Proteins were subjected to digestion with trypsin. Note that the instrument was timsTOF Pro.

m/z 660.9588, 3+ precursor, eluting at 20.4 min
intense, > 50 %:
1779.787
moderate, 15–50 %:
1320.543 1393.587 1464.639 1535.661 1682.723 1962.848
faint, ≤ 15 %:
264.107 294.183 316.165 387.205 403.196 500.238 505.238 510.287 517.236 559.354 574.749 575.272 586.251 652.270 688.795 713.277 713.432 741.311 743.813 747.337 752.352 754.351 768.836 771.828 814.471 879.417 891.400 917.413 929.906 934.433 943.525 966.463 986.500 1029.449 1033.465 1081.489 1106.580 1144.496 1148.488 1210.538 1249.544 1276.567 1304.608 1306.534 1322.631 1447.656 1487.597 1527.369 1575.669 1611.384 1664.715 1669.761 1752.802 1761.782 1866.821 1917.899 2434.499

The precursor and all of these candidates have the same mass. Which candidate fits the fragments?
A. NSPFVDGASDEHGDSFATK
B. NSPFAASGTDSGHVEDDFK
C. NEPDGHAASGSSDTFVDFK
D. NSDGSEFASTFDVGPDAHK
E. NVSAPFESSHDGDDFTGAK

Chosen: B (NSPFAASGTDSGHVEDDFK). Matched b and y ions stand at 4 for A, 14 for B, 2 for C, 2 for D and 2 for E.

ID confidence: high
Ions assigned:
m/z 1779.787: y17
m/z 1535.661: y15
m/z 1464.639: y14
m/z 1682.723: y16
m/z 1393.587: y13
m/z 1306.534: y12
m/z 1866.821: y18
m/z 1664.715: y16-H2O
m/z 752.352: y6
m/z 517.236: b5
m/z 1148.488: y10
m/z 1249.544: y11
m/z 294.183: y2
m/z 1033.465: y9
m/z 1761.782: y17-H2O
m/z 387.205: int. PFAA
m/z 403.196: int. SPFA
m/z 688.795: y13-NH3 2+
m/z 316.165: int. PFA
m/z 574.749: y10 2+